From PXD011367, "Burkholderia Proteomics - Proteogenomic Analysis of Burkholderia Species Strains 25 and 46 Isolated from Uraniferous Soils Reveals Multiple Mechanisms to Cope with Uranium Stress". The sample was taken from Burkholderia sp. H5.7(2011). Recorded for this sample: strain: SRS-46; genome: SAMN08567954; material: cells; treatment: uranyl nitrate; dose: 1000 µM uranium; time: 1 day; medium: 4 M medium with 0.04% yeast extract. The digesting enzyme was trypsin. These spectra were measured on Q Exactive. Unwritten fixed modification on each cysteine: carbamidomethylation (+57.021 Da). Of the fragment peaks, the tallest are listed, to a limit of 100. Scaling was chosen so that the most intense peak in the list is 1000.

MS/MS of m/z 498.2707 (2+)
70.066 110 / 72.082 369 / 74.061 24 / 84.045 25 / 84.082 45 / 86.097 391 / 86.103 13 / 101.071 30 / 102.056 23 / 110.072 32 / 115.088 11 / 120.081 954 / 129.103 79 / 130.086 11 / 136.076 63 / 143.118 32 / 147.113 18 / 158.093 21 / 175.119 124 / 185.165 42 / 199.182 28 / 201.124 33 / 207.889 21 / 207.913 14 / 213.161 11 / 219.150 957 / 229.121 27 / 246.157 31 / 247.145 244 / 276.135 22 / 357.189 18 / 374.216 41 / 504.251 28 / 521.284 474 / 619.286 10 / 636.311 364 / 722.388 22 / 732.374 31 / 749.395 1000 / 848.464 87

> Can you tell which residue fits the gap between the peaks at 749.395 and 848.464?
The gap amounts to 99.069; the matching residue is valine (V) at residue mass 99.068.

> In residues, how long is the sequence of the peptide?
Residues: 8.

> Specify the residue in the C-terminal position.
R, arginine.

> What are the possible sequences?
FVLDFQAR (0.99)

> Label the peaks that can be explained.
72.08 [imm(V)]; 84.05 [imm(Q-NH3)]; 86.10 [imm(L/I)]; 101.07 [imm(Q)]; 120.08 [imm(F)]; 158.09 [y_1-NH3]; 175.12 [y_1]; 185.17 [int(VL-CO)]; 201.12 [int(LD-CO)]; 213.16 [int(VL)]; 219.15 [a_2]; 229.12 [int(LD)]; 246.16 [y_2]; 247.15 [b_2]; 276.14 [int(FQ)]; 357.19 [y_3-NH3]; 374.22 [y_3]; 521.28 [y_4]; 619.29 [y_5-NH3]; 636.31 [y_5]; 732.37 [b_6-H2O]; 749.40 [y_6]; 848.46 [y_7]

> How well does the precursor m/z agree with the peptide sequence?
The calculated value is m/z 498.2691, and the resulting error is +3.2 ppm.